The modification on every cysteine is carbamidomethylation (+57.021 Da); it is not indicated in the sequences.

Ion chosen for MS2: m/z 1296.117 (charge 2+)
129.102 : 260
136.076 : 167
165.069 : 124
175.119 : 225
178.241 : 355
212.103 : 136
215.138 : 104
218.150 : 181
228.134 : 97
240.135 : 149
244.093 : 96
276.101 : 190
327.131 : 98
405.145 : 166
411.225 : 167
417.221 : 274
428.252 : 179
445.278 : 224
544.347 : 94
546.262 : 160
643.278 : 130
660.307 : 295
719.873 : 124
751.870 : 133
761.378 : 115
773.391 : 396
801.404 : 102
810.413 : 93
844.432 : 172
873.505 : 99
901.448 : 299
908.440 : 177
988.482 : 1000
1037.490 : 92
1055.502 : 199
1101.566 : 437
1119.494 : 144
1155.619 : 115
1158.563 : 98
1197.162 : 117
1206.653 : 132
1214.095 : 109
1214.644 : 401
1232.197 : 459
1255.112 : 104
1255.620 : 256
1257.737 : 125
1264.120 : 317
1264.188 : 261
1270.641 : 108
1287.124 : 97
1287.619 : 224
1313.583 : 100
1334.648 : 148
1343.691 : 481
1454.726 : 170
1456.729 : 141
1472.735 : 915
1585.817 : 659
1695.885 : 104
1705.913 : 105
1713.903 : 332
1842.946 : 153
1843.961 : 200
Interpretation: M(ox)QENTEEKIEELLSQLNENQR
Assignment confidence: confident, 99%
Competing matches: n/a
PTMs: oxidation on M1; Bond coverage: 16 of 20
Fragment assignments: 175.119: y1, 417.221: y3, 546.262: y4, 660.307: y5, 773.391: y6, 901.448: y7, 988.482: y8, 1101.566: y9, 1214.644: y10, 1343.691: y11, 1472.735: y12, 1585.817: y13, 1713.903: y14, 1842.946: y15, 1158.563: y19++, 276.101: b2, 405.145: b3, 1119.494: b9, 643.278: y5-NH3, 1454.726: y12-H2O, 1214.095: y20-NH3++, 212.103: b2-CH4SO, 1055.502: b9-CH4SO, 1313.583: b11-CH4SO, 1264.120: p-CH4SO++, 228.134: int. LN, 244.093: int. EN, 1843.961: y15 iso1

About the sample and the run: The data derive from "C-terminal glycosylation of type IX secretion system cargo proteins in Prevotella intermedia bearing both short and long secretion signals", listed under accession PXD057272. This sample is of Prevotella intermedia ATCC 25611 = DSM 20706 origin. Sample details: strain: ATCC 25611; medium: brain-heart infusion and tryptic soy broth with hemin, vitamin K and cysteine; time: 24 h growth. Proteolytic enzyme: trypsin. Source instrument: Orbitrap Fusion Lumos.